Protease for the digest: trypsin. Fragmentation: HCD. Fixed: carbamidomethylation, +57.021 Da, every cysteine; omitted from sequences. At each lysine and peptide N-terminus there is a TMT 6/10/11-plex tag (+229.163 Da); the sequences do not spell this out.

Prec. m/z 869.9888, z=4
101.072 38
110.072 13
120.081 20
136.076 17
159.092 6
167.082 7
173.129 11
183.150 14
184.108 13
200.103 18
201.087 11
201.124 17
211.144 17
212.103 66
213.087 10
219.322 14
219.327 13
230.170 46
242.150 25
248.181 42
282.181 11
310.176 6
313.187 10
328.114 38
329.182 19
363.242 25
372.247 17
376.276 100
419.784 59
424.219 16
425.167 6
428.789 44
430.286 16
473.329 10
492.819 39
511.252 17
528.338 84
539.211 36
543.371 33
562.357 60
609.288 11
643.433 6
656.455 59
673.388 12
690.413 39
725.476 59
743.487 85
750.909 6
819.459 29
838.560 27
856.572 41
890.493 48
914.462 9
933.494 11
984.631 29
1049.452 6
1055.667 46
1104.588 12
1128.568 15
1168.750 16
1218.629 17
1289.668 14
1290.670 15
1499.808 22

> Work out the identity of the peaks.
- imm. Q, 101.072
- imm. W, 159.092
- internal LS-CO, 173.129
- internal PL-CO, 183.150
- internal PN-CO, 184.108
- internal QA, 200.103
- internal AE, 201.087
- internal LS, 201.124
- internal PL, 211.144
- internal PN, 212.103
- internal PD, 213.087
- cleaved tag, 230.170
- internal IQ, 242.150
- internal PLA, 282.181
- internal IQA, 313.187
- internal PDD, 328.114
- internal SIQ, 329.182
- y_1+, 376.276
- internal PDDP, 425.167
- b_2+, 430.286
- internal PLAND, 511.252
- internal PNPDD, 539.211
- b_3+, 543.371
- y_2+, 562.357
- internal PDDPLA, 609.288
- b_4+, 656.455
- y_3-NH3+, 673.388
- y_3+, 690.413
- b_5-H2O+, 725.476
- b_5+, 743.487
- y_4+, 819.459
- b_6-H2O+, 838.560
- b_6+, 856.572
- y_5+, 890.493
- b_7+, 984.631
- b_8+, 1055.667
- y_7+, 1104.588
- b_9+, 1168.750
- y_8+, 1218.629
- y_9+, 1289.668
- y_9+ M+1, 1290.670
- y_11+, 1499.808

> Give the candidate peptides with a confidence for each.
  TVLLSIQALLSAPNPDDPLANDVAEQWK | 0.99

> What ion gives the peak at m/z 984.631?
The peak at m/z 984.631 is the ion b_7+, which here means the first 7 residues (TVLLSIQ), charge 1+.

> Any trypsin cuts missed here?
Missed sites: 0.

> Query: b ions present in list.
b2, b3, b4, b5, b6, b7, b8 and b9.